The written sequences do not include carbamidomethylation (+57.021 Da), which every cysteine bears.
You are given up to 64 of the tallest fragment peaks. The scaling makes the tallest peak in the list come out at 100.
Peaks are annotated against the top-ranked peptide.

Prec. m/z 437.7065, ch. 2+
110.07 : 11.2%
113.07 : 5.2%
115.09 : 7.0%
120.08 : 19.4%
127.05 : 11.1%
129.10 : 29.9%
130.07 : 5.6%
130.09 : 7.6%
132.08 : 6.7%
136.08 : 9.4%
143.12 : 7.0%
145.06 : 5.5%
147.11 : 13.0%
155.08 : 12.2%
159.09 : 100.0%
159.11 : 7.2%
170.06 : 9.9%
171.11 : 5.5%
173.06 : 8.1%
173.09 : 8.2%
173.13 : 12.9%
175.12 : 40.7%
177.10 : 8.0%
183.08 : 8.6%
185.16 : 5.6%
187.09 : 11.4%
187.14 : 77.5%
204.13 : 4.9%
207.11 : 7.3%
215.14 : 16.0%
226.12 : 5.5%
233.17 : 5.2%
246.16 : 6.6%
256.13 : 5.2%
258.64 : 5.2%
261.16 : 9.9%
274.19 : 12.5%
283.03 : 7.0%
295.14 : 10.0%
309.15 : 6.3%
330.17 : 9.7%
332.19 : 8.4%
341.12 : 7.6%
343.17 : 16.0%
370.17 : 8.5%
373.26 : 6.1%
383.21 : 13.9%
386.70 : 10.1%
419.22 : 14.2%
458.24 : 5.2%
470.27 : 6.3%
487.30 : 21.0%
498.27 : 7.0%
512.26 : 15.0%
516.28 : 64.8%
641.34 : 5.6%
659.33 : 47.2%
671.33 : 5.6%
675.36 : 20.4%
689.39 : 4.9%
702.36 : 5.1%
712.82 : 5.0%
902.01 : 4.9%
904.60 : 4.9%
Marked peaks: 147.11: y1 +K | 261.16: y2 +N | 332.19: y3 +A | 419.22: y4 +S | 516.28: y5 +P | 258.64: y5^2+ | 702.36: y6 +W | 173.06: b2 +GD | 129.10: y1-18 | 130.09: y1-17 | 498.27: y5-18 | 343.17: y6-17^2+ | 341.12: b3-18 | 145.06: a2 | 256.13: internal-PSA | 370.17: internal-PSAN | 159.09: imm. W
Call: GDWPSANK (0.99)
Mods: none
Monoisotopic mass: 873.3981 Da
Share of listed intensity explained: 36%
Bonds covered: 6 of 7
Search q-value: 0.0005
Measured neutral mass: 873.398 Da

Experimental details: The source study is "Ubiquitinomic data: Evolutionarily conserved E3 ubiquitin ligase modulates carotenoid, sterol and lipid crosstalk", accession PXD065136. The sample was obtained from Phaffia rhodozyma. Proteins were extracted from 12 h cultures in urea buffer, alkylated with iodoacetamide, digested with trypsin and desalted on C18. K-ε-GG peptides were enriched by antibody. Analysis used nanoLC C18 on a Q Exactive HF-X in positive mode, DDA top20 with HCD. Conditions of this sample: strain: CBS 6938; material: cells; time: 12 h culture; extract: K-ε-GG ubiquitin remnant peptide enrichment. The proteins were cleaved with trypsin. The spectra come from Q Exactive HF-X, and fragmentation was by HCD.